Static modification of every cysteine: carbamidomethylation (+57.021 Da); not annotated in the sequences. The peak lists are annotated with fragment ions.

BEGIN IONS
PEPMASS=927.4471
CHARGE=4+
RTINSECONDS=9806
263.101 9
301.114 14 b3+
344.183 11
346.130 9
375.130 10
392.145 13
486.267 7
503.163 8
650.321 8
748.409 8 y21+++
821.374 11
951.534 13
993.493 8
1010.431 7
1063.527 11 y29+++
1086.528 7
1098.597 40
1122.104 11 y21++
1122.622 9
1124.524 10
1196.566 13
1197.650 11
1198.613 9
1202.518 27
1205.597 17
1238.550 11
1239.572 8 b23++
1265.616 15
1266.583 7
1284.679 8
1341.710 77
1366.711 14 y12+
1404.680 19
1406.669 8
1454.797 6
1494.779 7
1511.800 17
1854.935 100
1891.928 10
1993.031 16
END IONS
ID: NADMSEEMQEDAIHIAAGAIDKHDLEKDIAANIK
ID confidence: low

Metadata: Taxonomy: Schistosoma mansoni. Cleavage enzyme: trypsin.